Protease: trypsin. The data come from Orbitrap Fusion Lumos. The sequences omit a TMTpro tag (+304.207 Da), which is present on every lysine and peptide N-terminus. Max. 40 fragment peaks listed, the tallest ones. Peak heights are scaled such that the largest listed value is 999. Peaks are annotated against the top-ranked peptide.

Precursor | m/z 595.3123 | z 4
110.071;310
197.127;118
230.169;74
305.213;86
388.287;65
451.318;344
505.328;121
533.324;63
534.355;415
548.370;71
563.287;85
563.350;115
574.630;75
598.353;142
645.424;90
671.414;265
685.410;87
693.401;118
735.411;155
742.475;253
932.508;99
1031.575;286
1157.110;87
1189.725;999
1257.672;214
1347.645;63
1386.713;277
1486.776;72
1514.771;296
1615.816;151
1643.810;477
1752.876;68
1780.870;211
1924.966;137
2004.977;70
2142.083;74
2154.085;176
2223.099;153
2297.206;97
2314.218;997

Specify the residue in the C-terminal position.
Lysine, K.

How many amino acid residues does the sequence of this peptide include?
It contains 14 residues.

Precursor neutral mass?
Multiplying (m/z − 1.00728) by 4 gives a neutral mass of 2377.220 Da.

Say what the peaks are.
  1643.810 b(11)
  534.355 y(2)-64
  451.318 y(1)
  110.071 Imm-H
  1514.771 b(10)
  1031.575 b(6)
  1386.713 b(9)
  671.414 b(3)-18
  1257.672 b(8)
  1780.870 b(12)
  735.411 y(3)
  1615.816 a(11)
  598.353 y(2)
  505.328 a(2)
  197.127 int(VP)
  932.508 b(5)
  305.213 whole tag
  1486.776 a(10)
  1752.876 a(12)
  533.324 b(2)
  1347.645 y(8)

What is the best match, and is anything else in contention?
{"IDRNEVPEEQEHM[+15.9949]K": 0.99}

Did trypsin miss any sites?
The chain stayed uncut after R3, which makes 1.

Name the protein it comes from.
1-acyl-sn-glycerol-3-phosphate acyltransferase epsilon (Agpat5, Q9D1E8), residues 266 to 279.

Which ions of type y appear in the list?
y1, y2, y3 and y8.

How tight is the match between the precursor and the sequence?
Since the calculated m/z is 595.3121, the error works out to +0.3 ppm.